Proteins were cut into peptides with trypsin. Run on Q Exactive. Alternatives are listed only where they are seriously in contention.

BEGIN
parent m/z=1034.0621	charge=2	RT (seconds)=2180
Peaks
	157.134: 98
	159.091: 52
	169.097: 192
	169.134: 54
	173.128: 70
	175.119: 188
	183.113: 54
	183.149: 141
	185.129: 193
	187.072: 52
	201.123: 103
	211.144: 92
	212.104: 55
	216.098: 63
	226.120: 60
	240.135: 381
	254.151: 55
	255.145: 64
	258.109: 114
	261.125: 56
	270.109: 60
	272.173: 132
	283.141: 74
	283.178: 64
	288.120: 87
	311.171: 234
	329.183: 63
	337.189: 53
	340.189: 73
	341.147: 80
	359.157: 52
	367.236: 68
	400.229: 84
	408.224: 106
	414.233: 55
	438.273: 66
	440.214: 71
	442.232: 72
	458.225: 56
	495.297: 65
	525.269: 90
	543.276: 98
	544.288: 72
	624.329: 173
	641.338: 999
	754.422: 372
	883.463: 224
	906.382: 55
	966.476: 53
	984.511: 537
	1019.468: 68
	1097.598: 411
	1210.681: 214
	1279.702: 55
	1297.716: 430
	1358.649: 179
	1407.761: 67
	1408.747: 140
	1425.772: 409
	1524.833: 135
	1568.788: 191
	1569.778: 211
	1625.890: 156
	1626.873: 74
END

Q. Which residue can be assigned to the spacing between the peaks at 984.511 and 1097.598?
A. The distance between the peaks is 113.087, which fits the residue mass of leucine or isoleucine (L/I), 113.084.

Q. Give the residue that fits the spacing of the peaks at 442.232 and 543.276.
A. It works out to 101.044, which fits threonine (T) (residue mass 101.048).

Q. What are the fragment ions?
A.
m/z 175.119: y1+ +R
m/z 272.173: y2+ +P
m/z 400.229: y4+ +GA
m/z 544.288: y6+ +GS
m/z 641.338: y7+ +P
m/z 754.422: y8+ +L
m/z 883.463: y9+ +E
m/z 984.511: y10+ +T
m/z 1097.598: y11+ +L
m/z 1210.681: y12+ +L
m/z 1297.716: y13+ +S
m/z 1425.772: y14+ +Q
m/z 1524.833: y15+ +V
m/z 1625.890: y16+ +T
m/z 185.129: b2+ +AL
m/z 442.232: b5+ +AGE
m/z 543.276: b6+ +T
m/z 255.145: y2-NH3+
m/z 1279.702: y13-H2O+
m/z 1407.761: y14-H2O+
m/z 525.269: b6-H2O+
m/z 157.134: a2+
m/z 414.233: a5+
m/z 169.097: int. AP
m/z 173.128: int. TV-CO
m/z 183.113: int. TV-H2O
m/z 183.149: int. LP-CO
m/z 187.072: int. GE
m/z 201.123: int. TV
m/z 211.144: int. LP
m/z 216.098: int. QS
m/z 226.120: int. GAP
m/z 258.109: int. AGE
m/z 270.109: int. GET-H2O
m/z 288.120: int. GET
m/z 311.171: int. TVQ-H2O
m/z 329.183: int. TVQ
m/z 340.189: int. ELP
m/z 359.157: int. AGET
m/z 458.225: int. ETVQ

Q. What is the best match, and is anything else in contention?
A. ALAGETVQSLLTELPGSGAPR
Match probability: 99%
Other contenders: none close

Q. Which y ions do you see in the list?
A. y1, y2, y4, y6, y7, y8, y9, y10, y11, y12, y13, y14, y15 and y16.

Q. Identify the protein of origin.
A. Ribonuclease BN (NITMOv2_1984, A0A0K2GBS7), residues 425 to 445.

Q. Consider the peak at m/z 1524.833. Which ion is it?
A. At m/z 1524.833: y15+, corresponding to the last 15 residues (VQSLLTELPGSGAPR), charge 1+.

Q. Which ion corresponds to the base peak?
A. The annotation at m/z 641.338 is y7+, which stands for the last 7 residues (PGSGAPR), charge 1+.